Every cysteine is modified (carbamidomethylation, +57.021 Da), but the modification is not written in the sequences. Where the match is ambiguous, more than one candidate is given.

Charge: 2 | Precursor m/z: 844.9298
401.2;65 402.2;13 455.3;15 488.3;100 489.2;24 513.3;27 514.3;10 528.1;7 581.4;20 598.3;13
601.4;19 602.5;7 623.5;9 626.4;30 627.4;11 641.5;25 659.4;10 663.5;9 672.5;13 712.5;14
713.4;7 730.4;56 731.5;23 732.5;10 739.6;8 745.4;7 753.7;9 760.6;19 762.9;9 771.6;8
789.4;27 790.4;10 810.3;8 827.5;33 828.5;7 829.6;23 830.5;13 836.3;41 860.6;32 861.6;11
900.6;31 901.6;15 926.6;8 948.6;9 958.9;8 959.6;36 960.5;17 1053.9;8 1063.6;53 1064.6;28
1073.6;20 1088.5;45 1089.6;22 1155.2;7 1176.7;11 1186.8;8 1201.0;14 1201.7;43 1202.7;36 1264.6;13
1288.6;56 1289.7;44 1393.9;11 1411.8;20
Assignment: [Delta:H(2)C(2)]-AAGATDIYAVELSPER - strong, 90%
Explained intensity: 74% | Bonds covered: 8 of 15 | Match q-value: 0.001 | Neutral mass: 1687.845 Da
Assignments:
* 401.2 = y3
* 402.2 = y3 M+1
* 488.3 = y4
* 489.2 = y4 M+1
* 513.3 = b6
* 514.3 = b6 M+1
* 598.3 = a7
* 601.4 = y5
* 602.5 = y5 M+1
* 626.4 = b7
* 627.4 = b7 M+1
* 712.5 = y6-H2O
* 730.4 = y6
* 731.5 = y6 M+1
* 771.6 = b8-H2O
* 789.4 = b8
* 790.4 = b8 M+1
* 829.6 = y7
* 830.5 = y7 M+1
* 836.3 = precursor-H2O++
* 860.6 = b9
* 861.6 = b9 M+1
* 900.6 = y8
* 901.6 = y8 M+1
* 959.6 = b10
* 960.5 = b10 M+1
* 1063.6 = y9
* 1064.6 = y9 M+1
* 1088.5 = b11
* 1089.6 = b11 M+1
* 1176.7 = y10
* 1201.7 = b12
* 1202.7 = b12 M+1
* 1288.6 = b13
* 1289.7 = b13 M+1

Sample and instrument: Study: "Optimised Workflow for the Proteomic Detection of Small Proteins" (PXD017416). Sample source (organism): Bacillus subtilis subsp. subtilis str. 168. Sample details: strain: 168 trp+; material: cells; extract: trypsin digest; method: LTQ Orbitrap Elite, CID. Digested with trypsin. MS2 fragmentation method: CID. MS2 resolution: low (0.5 m/z tolerance).